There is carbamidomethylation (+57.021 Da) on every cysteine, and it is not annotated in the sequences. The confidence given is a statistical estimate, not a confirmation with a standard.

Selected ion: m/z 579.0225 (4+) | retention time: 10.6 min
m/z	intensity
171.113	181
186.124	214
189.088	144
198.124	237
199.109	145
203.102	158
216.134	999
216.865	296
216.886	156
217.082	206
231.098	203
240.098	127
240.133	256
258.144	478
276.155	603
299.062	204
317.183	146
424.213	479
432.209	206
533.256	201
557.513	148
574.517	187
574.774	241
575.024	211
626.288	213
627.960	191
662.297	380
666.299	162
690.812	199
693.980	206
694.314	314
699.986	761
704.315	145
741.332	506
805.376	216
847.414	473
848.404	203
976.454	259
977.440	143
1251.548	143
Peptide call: SKTDGSQKTESSTEGKEQEEK 99%
Elemental formula: C91H153N27O43 | Calculated monoisotopic mass: 2312.0616 Da | Species: Homo sapiens | Precursor neutral mass: 2312.061 Da
Peak annotations:
int. GK	186.124
int. ST	189.088
b2-H2O	198.124
b2-NH3	199.109
y3++	203.102
b2	216.134
int. TD	217.082
int. TE	231.098
y2-H2O	258.144
y2	276.155
b3	317.183
y7++	424.213
b4	432.209
y4	533.256
precursor-H2O++++	574.517
precursor-NH3++++	574.774
precursor-NH3++++ isotope	575.024
y11++	626.288
y17+++	627.960
y5	662.297
y18+++	666.299
y12++	690.812
y19+++	699.986
b7	704.315
y13++	741.332
y14++	805.376
y7	847.414
y8	976.454

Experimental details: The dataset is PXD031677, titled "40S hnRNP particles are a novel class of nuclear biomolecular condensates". The sample originates from Homo sapiens. The proteins were cleaved with trypsin.